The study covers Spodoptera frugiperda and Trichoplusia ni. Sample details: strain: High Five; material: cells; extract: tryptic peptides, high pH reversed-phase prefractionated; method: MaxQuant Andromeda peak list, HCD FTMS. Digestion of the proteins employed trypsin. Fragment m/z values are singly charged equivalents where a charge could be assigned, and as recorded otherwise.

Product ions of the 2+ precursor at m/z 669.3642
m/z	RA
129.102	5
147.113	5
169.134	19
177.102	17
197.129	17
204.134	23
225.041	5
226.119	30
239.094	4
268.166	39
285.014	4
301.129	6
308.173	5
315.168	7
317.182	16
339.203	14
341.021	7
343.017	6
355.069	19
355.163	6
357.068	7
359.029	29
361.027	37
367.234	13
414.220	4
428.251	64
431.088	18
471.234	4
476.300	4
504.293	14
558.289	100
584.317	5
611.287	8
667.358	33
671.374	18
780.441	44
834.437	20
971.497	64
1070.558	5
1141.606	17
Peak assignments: 147.11 = y1, 204.13 = y2, 558.29 = y5, 671.37 = y6, 834.44 = y7, 971.50 = y8, 1070.56 = y9, 1141.61 = y10, 197.13 = b2, 268.17 = b3, 367.23 = b4, 504.29 = b5, 667.36 = b6, 780.44 = b7, 129.10 = y1-H2O, 315.17 = y3-H2O, 169.13 = a2, 476.30 = a5, 226.12 = internal PQ, 301.13 = internal HY, 308.17 = internal AVH, 339.20 = internal IPQ, 355.16 = internal PQE, 471.23 = internal AVHY
Ranked matches:
1) PVAVHYIPQEGK | very high
Elemental formula: C62H96N16O17; Theoretical neutral mass: 1336.7139 Da; Precursor mass error: -0.1 ppm; Bonds covered: 8 of 11; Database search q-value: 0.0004; From protein: 39S ribosomal protein L28, mitochondrial (LOC113508020, A0A7E5X0T5); Protein positions: 46-57; Organism: Trichoplusia ni